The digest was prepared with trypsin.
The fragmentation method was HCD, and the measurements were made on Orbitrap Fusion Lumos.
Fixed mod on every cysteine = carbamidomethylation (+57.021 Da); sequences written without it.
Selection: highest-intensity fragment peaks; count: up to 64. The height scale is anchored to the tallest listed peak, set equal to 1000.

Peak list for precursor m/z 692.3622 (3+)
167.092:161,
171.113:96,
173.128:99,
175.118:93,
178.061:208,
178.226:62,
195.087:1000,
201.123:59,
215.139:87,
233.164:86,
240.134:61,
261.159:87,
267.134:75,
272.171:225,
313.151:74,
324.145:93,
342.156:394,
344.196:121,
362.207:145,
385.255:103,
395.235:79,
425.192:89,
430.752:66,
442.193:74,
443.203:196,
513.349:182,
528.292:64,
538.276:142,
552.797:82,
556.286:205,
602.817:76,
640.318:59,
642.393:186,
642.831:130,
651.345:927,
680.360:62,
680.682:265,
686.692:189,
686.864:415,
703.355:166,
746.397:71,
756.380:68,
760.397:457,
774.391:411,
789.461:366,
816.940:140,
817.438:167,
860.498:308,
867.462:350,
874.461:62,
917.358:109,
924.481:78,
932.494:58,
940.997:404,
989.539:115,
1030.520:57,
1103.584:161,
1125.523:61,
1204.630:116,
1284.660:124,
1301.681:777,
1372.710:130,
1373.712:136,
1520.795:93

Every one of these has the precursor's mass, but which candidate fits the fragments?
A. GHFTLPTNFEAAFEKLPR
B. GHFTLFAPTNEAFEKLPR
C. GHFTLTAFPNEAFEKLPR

Select B (GHFTLFAPTNEAFEKLPR). Tally of matched b and y ions: 17 for A, 27 for B and 19 for C.

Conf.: almost certain, 99%
Assignments: a2 at 167.092, y1 at 175.118, b2 at 195.087, TL internal at 215.139, LF-28 internal at 233.164, LF internal at 261.159, y2 at 272.171, PTN internal at 313.151, b3-18 at 324.145, b3 at 342.156, FTL-18 internal at 344.196, FTL internal at 362.207, y3 at 385.255, y6(2+) at 395.235, b4-18 at 425.192, y7(2+) at 430.752, PTNE internal at 442.193, b4 at 443.203, y4 at 513.349, a5 at 528.292, b5-18 at 538.276, b5 at 556.286, y10(2+) at 602.817, y5 at 642.393, y11-17(2+) at 642.831, y11(2+) at 651.345, precursor-17(3+) at 686.692, y12(2+) at 686.864, b6 at 703.355, a7 at 746.397, b7-18 at 756.380, y13(2+) at 760.397, b7 at 774.391, y6 at 789.461, y14(2+) at 816.940, y14(2+) 13C at 817.438, y7 at 860.498, y15(2+) at 867.462, y16(2+) at 940.997, y8 at 989.539, y9 at 1103.584, y10 at 1204.630, y11-17 at 1284.660, y11 at 1301.681, y12 at 1372.710, y12 13C at 1373.712